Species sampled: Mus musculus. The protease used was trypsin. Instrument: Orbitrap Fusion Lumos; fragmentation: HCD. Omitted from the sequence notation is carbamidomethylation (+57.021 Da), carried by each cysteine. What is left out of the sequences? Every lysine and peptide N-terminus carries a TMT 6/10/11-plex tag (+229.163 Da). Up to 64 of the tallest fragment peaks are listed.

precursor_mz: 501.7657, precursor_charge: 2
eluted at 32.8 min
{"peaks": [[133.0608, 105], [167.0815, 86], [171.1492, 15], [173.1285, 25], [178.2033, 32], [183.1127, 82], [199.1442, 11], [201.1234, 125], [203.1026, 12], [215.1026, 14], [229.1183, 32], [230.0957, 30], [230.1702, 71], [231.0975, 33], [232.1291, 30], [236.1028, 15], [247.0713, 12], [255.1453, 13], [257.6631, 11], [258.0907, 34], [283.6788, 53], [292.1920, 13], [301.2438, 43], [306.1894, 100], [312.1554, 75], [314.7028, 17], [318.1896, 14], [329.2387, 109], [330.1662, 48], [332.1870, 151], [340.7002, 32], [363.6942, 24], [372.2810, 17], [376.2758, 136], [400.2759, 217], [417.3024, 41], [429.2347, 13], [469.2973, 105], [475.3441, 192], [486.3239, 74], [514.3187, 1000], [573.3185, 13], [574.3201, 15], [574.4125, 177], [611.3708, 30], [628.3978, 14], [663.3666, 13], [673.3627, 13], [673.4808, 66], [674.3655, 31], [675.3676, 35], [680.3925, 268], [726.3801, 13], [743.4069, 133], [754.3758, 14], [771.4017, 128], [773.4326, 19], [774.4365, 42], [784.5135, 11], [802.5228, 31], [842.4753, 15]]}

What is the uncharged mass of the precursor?
Neutral mass = 2 × (m/z − 1.00728) = 1001.517 Da.

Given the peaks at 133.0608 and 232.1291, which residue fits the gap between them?
The distance between the peaks is 99.0683, which fits the residue mass of valine (V), 99.0684.

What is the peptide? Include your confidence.
VANPCVN
Match confidence: 0.99

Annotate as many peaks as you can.
133.06 y1 | 215.10 y2-NH3 | 230.10 internal-PC-CO | 230.17 intact tag | 232.13 y2 | 258.09 internal-PC | 301.24 a1 | 329.24 b1 | 372.28 a2 | 400.28 b2 | 486.32 a3 | 514.32 b3 | 611.37 b4 | 743.41 a5 | 754.38 b5-NH3 | 771.40 b5

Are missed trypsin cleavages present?
Missed cleavages: none.